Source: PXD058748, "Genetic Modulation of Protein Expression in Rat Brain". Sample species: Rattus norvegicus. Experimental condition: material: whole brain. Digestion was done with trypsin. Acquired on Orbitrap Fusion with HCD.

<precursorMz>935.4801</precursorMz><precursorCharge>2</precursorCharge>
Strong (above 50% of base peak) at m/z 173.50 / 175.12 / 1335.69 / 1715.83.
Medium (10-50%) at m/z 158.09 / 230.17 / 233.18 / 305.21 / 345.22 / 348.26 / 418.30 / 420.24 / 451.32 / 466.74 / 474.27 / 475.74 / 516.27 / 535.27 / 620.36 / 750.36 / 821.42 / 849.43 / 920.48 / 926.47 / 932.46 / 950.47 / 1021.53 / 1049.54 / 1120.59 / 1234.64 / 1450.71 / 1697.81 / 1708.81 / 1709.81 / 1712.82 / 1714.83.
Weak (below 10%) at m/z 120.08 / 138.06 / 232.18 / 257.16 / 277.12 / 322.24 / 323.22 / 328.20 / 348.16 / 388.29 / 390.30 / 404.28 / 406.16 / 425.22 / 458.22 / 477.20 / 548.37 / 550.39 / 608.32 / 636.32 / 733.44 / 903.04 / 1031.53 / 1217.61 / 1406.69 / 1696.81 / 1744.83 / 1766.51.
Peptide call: [+304.2071]-DDTNVTVAFEEAVR
Reliability: 99%
Chemical formula: C74[13C]7H129N19[15N]2O29
Calculated monoisotopic mass: 1868.9441 Da
Matched intensity: 50%
Protein: small monomeric GTPase (Rab9b, D3ZP15)
Position in protein: 157-170
Stretches of unproven order: F9-E10, A12-V13
Annotated peaks:
- 175.12: y1
- 1335.69: y12
- 535.27: b2
- 345.22: y3
- 1450.71: y13
- 474.27: y4
- 305.21: cleaved tag
- 420.24: b1
- 750.36: b4
- 1120.59: b8
- 1021.53: y9
- 950.47: b6
- 849.43: b5
- 821.42: y7
- 1234.64: y11
- 920.48: y8
- 932.46: b6-H2O
- 1049.54: b7
- 926.47: precursor-H2O 2+
- 158.09: y1-NH3
- 257.16: y2-NH3
- 1031.53: b7-H2O
- 277.12: int(FE)
- 120.08: imm F
- 608.32: a3
- 636.32: b3
- 1217.61: y11-NH3
- 477.20: int(AFEE)
- 406.16: int(FEE)
- 348.16: int(AFE)
- 328.20: y3-NH3